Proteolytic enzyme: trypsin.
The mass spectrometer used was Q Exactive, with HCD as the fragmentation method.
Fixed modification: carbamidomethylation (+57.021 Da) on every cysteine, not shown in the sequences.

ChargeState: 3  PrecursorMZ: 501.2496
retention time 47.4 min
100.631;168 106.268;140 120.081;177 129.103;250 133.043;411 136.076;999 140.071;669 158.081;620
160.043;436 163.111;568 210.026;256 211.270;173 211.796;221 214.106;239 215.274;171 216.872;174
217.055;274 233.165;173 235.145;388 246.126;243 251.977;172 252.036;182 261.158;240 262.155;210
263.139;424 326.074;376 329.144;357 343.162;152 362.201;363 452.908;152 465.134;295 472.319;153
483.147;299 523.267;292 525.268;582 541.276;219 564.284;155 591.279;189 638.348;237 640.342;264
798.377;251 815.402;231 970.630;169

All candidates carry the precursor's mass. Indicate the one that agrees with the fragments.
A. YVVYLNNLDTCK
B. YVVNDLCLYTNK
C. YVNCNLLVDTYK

Choice B (YVVNDLCLYTNK). How many b and y ions does each candidate match? 4 for A, 7 for B and 1 for C.

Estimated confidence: 99%
Marked peaks:
  136.076 imm. Y
  525.268 y4
  263.139 b2
  133.043 imm. C(cam)
  235.145 a2
  362.201 b3
  329.144 internal VND
  798.377 y6
  129.103 y1-H2O
  261.158 y2
  638.348 y5
  591.279 b5
  343.162 internal NDL